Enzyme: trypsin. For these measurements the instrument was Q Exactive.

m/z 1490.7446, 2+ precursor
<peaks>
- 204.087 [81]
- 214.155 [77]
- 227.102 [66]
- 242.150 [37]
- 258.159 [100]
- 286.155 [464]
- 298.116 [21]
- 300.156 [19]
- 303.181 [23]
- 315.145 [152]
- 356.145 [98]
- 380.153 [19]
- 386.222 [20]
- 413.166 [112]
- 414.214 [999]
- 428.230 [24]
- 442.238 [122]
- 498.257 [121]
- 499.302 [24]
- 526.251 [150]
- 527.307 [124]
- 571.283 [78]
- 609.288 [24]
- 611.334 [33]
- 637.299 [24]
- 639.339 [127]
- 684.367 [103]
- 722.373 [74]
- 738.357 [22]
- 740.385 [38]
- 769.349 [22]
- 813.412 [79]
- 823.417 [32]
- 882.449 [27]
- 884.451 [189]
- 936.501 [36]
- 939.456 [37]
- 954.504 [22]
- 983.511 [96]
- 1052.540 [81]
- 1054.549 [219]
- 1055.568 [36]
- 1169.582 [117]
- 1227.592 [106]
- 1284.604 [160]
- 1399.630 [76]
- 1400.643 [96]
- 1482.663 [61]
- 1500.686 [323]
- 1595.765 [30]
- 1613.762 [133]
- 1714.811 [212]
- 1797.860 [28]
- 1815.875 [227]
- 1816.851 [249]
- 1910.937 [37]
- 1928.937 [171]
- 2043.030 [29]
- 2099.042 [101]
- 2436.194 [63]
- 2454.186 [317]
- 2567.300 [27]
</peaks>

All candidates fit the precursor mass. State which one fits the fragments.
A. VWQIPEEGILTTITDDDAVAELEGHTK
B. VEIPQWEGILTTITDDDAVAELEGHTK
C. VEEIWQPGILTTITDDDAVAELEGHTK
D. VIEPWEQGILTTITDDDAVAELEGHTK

Candidate A: VWQIPEEGILTTITDDDAVAELEGHTK. Matching b and y ions: 24 for A, 19 for B, 19 for C and 19 for D.

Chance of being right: 99%
Fragment annotation: 214.155 -> int. QI-28, 227.102 -> int. PE, 242.150 -> int. QI, 258.159 -> a2, 286.155 -> b2, 300.156 -> int. EGI, 315.145 -> int. WQ, 356.145 -> int. PEE, 386.222 -> a3, 413.166 -> int. PEEG, 414.214 -> b3, 428.230 -> int. WQI, 442.238 -> y4, 526.251 -> int. PEEGI, 571.283 -> y5, 639.339 -> int. PEEGIL, 684.367 -> y6, 813.412 -> y7, 882.449 -> b7, 884.451 -> y8, 939.456 -> b8, 983.511 -> y9, 1052.540 -> b9, 1054.549 -> y10, 1169.582 -> y11, 1227.592 -> y23^2, 1284.604 -> y12, 1399.630 -> y13, 1400.643 -> y13 isotope, 1482.663 -> y14-18, 1500.686 -> y14, 1595.765 -> y15-18, 1613.762 -> y15, 1714.811 -> y16, 1797.860 -> y17-18, 1815.875 -> y17, 1910.937 -> y18-18, 1928.937 -> y18, 2099.042 -> y20, 2436.194 -> y23-18, 2454.186 -> y23, 2567.300 -> y24